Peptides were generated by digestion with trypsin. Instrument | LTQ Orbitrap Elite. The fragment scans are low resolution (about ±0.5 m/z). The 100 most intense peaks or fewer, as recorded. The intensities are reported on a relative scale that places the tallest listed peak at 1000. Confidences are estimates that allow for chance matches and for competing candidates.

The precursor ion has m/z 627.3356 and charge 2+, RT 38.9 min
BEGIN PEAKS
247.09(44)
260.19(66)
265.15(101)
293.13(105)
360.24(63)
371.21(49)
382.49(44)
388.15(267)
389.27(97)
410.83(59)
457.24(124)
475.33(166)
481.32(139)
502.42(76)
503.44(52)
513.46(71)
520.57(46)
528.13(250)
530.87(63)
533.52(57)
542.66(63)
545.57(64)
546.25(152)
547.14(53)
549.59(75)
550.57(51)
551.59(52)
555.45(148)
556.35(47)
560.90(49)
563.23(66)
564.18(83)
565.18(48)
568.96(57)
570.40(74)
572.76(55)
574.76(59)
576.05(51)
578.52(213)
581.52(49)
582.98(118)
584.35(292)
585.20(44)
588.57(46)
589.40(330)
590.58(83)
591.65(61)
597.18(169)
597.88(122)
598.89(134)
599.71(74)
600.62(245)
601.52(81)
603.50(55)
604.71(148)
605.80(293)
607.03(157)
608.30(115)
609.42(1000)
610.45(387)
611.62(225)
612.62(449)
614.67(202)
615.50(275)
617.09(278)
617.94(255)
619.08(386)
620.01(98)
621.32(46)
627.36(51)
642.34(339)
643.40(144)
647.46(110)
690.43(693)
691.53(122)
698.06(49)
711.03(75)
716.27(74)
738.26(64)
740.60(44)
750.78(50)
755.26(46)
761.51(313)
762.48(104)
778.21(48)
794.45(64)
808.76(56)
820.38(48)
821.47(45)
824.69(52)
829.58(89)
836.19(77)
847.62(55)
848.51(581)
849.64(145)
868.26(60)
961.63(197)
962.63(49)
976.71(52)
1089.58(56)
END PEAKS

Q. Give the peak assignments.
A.
260.19 y2
265.15 a2
293.13 b2
388.15 b3-H2O
389.27 y3
475.33 b4-H2O
481.32 y9++
502.42 y4
546.25 b5-H2O
547.14 b5-H2O 13C
564.18 b5
589.40 y5
590.58 y5 13C
690.43 y6
691.53 y6 13C
761.51 y7
762.48 y7 13C
848.51 y8
849.64 y8 13C
961.63 y9
962.63 y9 13C
1089.58 b10-H2O

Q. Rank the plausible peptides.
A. EYLSATSLELK
Confidence: high, 99%